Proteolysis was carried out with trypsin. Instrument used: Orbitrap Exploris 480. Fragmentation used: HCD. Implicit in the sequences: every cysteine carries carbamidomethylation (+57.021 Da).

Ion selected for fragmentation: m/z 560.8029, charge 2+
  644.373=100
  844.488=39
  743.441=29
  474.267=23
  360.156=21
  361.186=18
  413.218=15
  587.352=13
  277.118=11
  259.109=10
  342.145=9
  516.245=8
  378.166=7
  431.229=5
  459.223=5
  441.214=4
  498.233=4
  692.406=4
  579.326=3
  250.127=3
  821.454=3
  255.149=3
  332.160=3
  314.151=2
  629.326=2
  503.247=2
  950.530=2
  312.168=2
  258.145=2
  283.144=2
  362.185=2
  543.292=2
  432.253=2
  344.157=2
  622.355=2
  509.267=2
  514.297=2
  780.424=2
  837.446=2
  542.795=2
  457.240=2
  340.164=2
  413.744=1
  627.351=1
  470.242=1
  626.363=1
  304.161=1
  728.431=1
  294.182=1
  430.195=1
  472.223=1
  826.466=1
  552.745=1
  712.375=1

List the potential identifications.
EFTVGLLGER - 99%

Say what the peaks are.
304.161,y_2 +ER
361.186,y_3 +G
474.267,y_4 +L
587.352,y_5 +L
294.182,y_5(2+)
644.373,y_6 +G
743.441,y_7 +V
844.488,y_8 +T
277.118,b_2 +EF
378.166,b_3 +T
344.157,y_3-NH3
457.240,y_4-NH3
626.363,y_6-H2O
627.351,y_6-NH3
413.744,y_8-H2O(2+)
259.109,b_2-H2O
360.156,b_3-H2O
459.223,b_4-H2O
516.245,b_5-H2O
629.326,b_6-H2O
258.145,TVG internal

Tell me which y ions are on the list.
y2, y3, y4, y5, y6, y7 and y8.

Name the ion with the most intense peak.
m/z 644.373 is due to y_6, that is, the last 6 residues (GLLGER), charge 1+.

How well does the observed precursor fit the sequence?
With a calculated m/z of 560.8035, the error comes to -1.0 ppm.